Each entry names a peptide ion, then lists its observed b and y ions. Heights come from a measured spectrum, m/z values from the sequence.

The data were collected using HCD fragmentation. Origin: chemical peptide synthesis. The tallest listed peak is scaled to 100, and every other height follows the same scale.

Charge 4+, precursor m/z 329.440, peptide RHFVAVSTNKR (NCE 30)
147.5873=20% = b2++; 175.1190=63% = y1; 209.1321=3% = y3++; 221.1215=22% = b3++; 259.6559=5% = y4++
270.6557=32% = b4++; 294.1673=100% = b2; 303.1719=21% = y5++; 303.2139=31% = y2; 306.1743=39% = b5++
341.1978=2% = y9+++; 352.7061=12% = y6++; 355.7085=3% = b6++; 388.2247=17% = y7++; 399.2245=4% = b7++
417.2568=35% = y3; 437.7589=7% = y8++; 441.2357=61% = b3; 511.2931=8% = y9++; 518.3045=24% = y4
540.3041=19% = b4; 605.3365=95% = y5; 611.3412=49% = b5; 704.4050=17% = y6; 710.4097=6% = b6
775.4421=11% = y7

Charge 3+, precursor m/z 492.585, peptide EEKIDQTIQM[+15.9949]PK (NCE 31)
147.1128=10% = y1; 244.1656=32% = y2; 259.0925=1% = b2; 260.1334=2% = y4++; 316.6754=8% = y5++
367.1993=1% = y6++; 387.1874=3% = b3; 391.2010=28% = y3; 500.2715=3% = b4; 519.2595=100% = y4
609.3315=6% = y10++; 632.3436=54% = y5; 673.8528=3% = y11++; 733.3913=27% = y6; 743.3570=4% = b6
844.4047=8% = b7; 861.4499=2% = y7; 976.4768=2% = y8

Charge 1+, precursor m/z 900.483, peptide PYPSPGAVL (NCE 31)
261.1234=24% = b2; 358.1761=5% = b3; 445.2082=9% = b4; 456.2816=100% = y5; 543.3137=4% = y6
640.3665=44% = y7; 670.3195=8% = b7; 769.3879=12% = b8; 803.4298=11% = y8

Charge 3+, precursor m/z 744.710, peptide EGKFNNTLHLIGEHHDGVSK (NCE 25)
147.1128=9% = y1; 234.1448=9% = y2; 390.2347=27% = y4; 462.2347=9% = b4; 483.2254=9% = y9++
505.2617=9% = y5; 521.2593=9% = b9++; 577.8013=45% = b10++; 596.3094=18% = y11++; 634.3433=18% = b11++
664.8389=18% = y12++; 771.9048=18% = y14++; 779.3795=18% = y7; 885.9478=36% = y16++; 921.9478=18% = b16++
959.4819=100% = y17++; 965.4435=36% = y9; 999.9927=9% = b18++; 1078.5276=18% = y10

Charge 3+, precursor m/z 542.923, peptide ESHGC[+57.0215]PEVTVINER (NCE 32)
175.1190=11% = y1; 266.1479=2% = y4++; 286.1001=1% = b5++; 304.1616=3% = y2; 315.6821=2% = y5++
334.6265=9% = b6++; 354.1408=4% = b3; 366.2060=2% = y6++; 399.1478=17% = b7++; 411.1623=4% = b4
418.2045=31% = y3; 448.6820=5% = b8++; 499.2058=5% = b9++; 531.2885=100% = y4; 571.1929=35% = b5
630.3569=47% = y5; 668.2457=3% = b6; 731.4046=82% = y6; 797.2883=40% = b7; 830.4730=19% = y7
896.3567=11% = b8; 997.4044=4% = b9; 1096.4728=1% = b10

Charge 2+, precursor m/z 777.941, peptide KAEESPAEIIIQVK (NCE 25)
147.1128=33% = y1; 200.1394=26% = b2; 246.1812=51% = y2; 329.1819=30% = b3; 374.2398=47% = y3
421.6982=2% = b8++; 458.2245=35% = b4; 478.2402=19% = b9++; 487.3239=41% = y4; 505.8159=4% = y9++
534.7822=46% = b10++; 545.2566=63% = b5; 549.3319=4% = y10++; 591.3243=23% = b11++; 600.4079=29% = y5
642.3093=3% = b6; 655.3535=10% = b12++; 678.3745=3% = y12++; 704.8878=16% = b13++; 713.3464=8% = b7
713.4920=22% = y6; 713.8930=3% = y13++; 842.3890=26% = b8; 842.5346=8% = y7; 913.5717=9% = y8
955.4731=44% = b9; 1010.6245=100% = y9; 1068.5571=51% = b10; 1097.6565=44% = y10; 1181.6412=34% = b11
1226.6991=27% = y11; 1309.6998=27% = b12; 1355.7417=35% = y12; 1408.7682=14% = b13; 1426.7788=35% = y13

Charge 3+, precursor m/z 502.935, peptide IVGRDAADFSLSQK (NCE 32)
147.1128=18% = y1; 213.1598=12% = b2; 275.1714=11% = y2; 355.1976=2% = y6++; 362.2034=41% = y3
399.7089=4% = b8++; 475.2875=19% = y4; 516.7591=2% = b10++; 541.3093=3% = b5; 562.3195=44% = y5
612.3464=6% = b6; 647.8229=100% = y12++; 683.3835=9% = b7; 697.3572=85% = y13++; 709.3879=24% = y6
798.4105=49% = b8; 824.4149=11% = y7; 895.4520=2% = y8; 945.4789=5% = b9; 966.4891=1% = y9
1032.5109=9% = b10; 1081.5160=1% = y10

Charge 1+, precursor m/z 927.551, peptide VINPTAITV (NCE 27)
213.1598=4% = b2; 219.1339=2% = y2; 327.2027=20% = b3; 424.2554=2% = b4; 525.3031=11% = b5
596.3402=100% = b6; 601.3555=71% = y6; 709.4243=76% = b7; 715.3985=17% = y7; 810.4720=18% = b8

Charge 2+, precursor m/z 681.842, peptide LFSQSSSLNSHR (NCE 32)
175.1190=18% = y1; 261.1598=45% = b2; 312.1779=10% = y2; 348.1918=10% = b3; 357.1881=1% = y6++
399.2099=14% = y3; 400.7041=1% = y7++; 444.2201=6% = y8++; 476.2504=2% = b4; 508.2494=7% = y9++
513.2528=22% = y4; 551.7654=38% = y10++; 563.2824=3% = b5; 625.2996=17% = y11++; 626.3369=15% = y5
713.3689=31% = y6; 800.4009=54% = y7; 887.4330=100% = y8; 1015.4915=26% = y9; 1102.5236=95% = y10
1249.5920=6% = y11

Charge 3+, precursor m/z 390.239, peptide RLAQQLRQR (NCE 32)
175.1190=95% = y1; 235.1477=11% = b4++; 270.1924=32% = b2; 303.1775=32% = y2; 341.2296=53% = b3
414.7436=11% = y6++; 433.7696=21% = b7++; 450.2621=53% = y7++; 469.2881=47% = b4; 497.7989=11% = b8++
506.8042=100% = y8++; 597.3467=21% = b5

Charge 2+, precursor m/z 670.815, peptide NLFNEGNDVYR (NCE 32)
175.1190=18% = y1; 228.1343=44% = b2; 338.1823=19% = y2; 375.2027=35% = b3; 437.2507=21% = y3
489.2456=2% = b4; 552.2776=10% = y4; 557.2516=3% = y9++; 618.2882=3% = b5; 666.3206=12% = y5
723.3420=70% = y6; 852.3846=39% = y7; 966.4276=100% = y8; 1113.4960=96% = y9

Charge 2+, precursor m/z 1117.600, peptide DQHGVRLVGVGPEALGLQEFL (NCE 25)
279.1703=4% = y2; 381.1517=11% = b3; 408.2129=3% = y3; 438.1732=3% = b4; 536.2715=16% = y4
537.2416=11% = b5; 649.3555=4% = y5; 693.3427=5% = b6; 706.3770=11% = y6; 708.3731=8% = b14++
764.9152=10% = b15++; 793.4259=17% = b16++; 806.4268=8% = b7; 819.4611=10% = y7; 849.9680=23% = b17++
890.4982=7% = y8; 905.4952=52% = b8; 913.9972=53% = b18++; 927.5278=2% = y18++; 962.5167=7% = b9
978.5185=100% = b19++; 996.0573=29% = y19++; 1052.0527=92% = b20++; 1060.0865=22% = y20++; 1061.5851=56% = b10
1173.6150=30% = y11; 1272.6835=2% = y12; 1329.7048=14% = y13; 1344.7019=4% = b13; 1415.7390=3% = b14
1528.8230=2% = b15

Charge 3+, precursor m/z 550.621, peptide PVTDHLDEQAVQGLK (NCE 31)
147.1128=65% = y1; 159.1128=6% = y3++; 197.1284=57% = b2; 260.1969=20% = y2; 275.6346=43% = b5++
298.1761=4% = b3; 317.2183=53% = y3; 332.1767=14% = b6++; 372.2242=4% = y7++; 389.6901=67% = b7++
413.2031=18% = b4; 445.2769=47% = y4; 454.2114=29% = b8++; 518.2407=37% = b9++; 544.3453=59% = y5
550.8010=69% = y10++; 553.7593=25% = b10++; 603.2935=8% = b11++; 615.3824=84% = y6; 619.3304=59% = y11++
663.3461=12% = b6; 676.8439=16% = y12++; 695.8335=6% = b13++; 727.3677=100% = y13++; 743.4410=35% = y7
776.9019=76% = y14++; 872.4836=33% = y8; 907.4156=18% = b8; 987.5106=84% = y9; 1035.4741=10% = b9
1100.5946=29% = y10; 1106.5112=14% = b10; 1205.5797=6% = b11